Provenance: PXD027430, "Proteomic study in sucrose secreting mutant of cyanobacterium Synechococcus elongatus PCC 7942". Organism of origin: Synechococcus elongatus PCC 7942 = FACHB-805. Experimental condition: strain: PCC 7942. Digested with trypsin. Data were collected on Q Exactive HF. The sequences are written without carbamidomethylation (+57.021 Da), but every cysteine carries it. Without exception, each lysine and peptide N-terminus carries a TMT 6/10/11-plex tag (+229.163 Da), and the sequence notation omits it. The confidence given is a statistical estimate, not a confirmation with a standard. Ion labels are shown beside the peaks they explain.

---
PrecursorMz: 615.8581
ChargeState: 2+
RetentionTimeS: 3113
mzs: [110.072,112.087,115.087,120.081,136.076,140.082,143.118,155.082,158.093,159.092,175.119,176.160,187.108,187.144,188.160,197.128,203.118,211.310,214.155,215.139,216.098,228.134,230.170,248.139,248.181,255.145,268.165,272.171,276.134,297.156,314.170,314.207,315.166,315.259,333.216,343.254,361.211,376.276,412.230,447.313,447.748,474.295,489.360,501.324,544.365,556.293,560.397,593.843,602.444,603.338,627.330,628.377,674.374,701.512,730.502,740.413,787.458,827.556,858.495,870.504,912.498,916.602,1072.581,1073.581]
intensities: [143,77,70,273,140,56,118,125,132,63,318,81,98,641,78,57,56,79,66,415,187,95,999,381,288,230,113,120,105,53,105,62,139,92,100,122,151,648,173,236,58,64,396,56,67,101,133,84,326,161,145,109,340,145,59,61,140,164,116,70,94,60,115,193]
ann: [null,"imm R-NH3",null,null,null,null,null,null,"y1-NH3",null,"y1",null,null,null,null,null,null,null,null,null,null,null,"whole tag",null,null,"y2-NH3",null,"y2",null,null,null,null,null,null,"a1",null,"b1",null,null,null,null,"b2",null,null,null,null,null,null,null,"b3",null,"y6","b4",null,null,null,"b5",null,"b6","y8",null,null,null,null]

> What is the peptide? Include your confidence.
MLEAIATPR
Confidence: near certain, 99%
Close rivals: none